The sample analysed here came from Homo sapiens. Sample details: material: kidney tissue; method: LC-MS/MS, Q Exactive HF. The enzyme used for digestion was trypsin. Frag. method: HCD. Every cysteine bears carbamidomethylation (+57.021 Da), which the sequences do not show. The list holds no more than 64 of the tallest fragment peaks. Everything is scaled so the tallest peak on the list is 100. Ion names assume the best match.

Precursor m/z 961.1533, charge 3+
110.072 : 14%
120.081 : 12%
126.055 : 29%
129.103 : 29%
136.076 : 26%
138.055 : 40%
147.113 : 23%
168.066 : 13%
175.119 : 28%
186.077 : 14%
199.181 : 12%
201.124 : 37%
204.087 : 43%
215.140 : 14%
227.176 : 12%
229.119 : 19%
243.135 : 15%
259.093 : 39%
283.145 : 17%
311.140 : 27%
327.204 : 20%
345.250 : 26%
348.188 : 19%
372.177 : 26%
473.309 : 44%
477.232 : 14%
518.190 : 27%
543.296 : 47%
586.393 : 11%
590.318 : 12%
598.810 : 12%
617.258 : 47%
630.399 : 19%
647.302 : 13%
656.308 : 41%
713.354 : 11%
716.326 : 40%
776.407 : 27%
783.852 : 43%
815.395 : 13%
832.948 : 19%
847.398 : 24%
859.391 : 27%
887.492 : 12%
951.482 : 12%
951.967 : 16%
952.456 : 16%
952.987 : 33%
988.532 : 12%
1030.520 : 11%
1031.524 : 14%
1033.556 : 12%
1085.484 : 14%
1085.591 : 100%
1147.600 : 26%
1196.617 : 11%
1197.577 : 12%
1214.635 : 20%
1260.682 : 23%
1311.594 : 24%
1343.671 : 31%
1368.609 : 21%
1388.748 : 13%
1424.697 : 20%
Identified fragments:
1085.591  y10
543.296  y10++
473.309  y4
656.308  b13++
201.124  a2
1343.671  y12
129.103  y1-H2O
147.113  y1
1214.635  y11
327.204  int PTK
1424.697  b14
229.119  b2
110.072  immonium H
647.302  b13-H2O++
598.810  y11-H2O++
887.492  y8
120.081  immonium F
1197.577  b11
988.532  y9
586.393  y5
1196.617  y11-H2O
1030.520  y20-NH3++
Likeliest peptide: EVAQQFTHAGQGGLIEEPTGDELPTKK with an M+1 precursor
Match confidence: high, 90%
PTMs: none; Calculated monoisotopic mass: 2879.4301 Da; Share of listed intensity explained: 37%; Source protein: Hepatocyte nuclear factor 1-alpha (HNF1A, P20823); Location: 172-198; Organism: Homo sapiens; Order not shown by the fragments: E1-V2, A3-Q11, G20-E22, P24-K26
Likely also present: EEIYQLNSDKIIESNK, 2+, precursor 961.99. Ions: b2 259.093, y3 348.188, b3 372.177, y4 477.232, y5 590.318, y9 1033.556, y10 1147.600, y11 1260.682, y12 1388.748